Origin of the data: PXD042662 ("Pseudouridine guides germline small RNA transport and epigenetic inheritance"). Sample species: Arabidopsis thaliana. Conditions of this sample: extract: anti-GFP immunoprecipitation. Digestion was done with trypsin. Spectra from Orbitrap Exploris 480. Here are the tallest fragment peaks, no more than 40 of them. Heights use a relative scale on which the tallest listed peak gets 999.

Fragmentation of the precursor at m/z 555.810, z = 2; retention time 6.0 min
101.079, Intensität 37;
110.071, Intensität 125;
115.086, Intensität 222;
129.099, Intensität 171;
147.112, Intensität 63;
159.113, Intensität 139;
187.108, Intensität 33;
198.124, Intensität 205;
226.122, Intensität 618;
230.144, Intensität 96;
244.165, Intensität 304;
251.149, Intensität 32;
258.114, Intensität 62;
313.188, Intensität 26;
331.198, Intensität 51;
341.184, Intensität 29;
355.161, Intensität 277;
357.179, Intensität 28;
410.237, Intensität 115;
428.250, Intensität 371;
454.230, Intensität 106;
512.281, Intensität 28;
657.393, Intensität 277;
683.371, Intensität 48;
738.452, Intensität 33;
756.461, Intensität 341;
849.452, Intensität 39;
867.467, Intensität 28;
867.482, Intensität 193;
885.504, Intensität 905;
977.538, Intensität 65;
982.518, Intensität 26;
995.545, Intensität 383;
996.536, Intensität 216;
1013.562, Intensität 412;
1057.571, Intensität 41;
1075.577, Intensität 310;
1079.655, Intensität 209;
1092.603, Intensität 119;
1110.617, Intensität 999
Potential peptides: {"PQEVTKPSPK": 0.99}
Monoisotopic mass: 1109.6081 Da
Matched intensity: 67%
Bonds covered: 8 of 9
From protein: SH3 domain-containing protein 1 (SH3P1, Q9C865)
Termini: one end was not made by the enzyme
Peak assignments:
- y1 +K, 147.112
- y2 +P, 244.165
- y3 +S, 331.198
- y4 +P, 428.250
- y6 +TK, 657.393
- y7 +V, 756.461
- y8 +E, 885.504
- y9 +Q, 1013.562
- b3 +PQE, 355.161
- b4 +V, 454.230
- b6 +TK, 683.371
- y3-H2O, 313.188
- y4-H2O, 410.237
- y7-H2O, 738.452
- y9-H2O, 995.545
- y9-NH3, 996.536
- b8-H2O, 849.452
- a2, 198.124
- p, 1110.617
- internal QEV, 357.179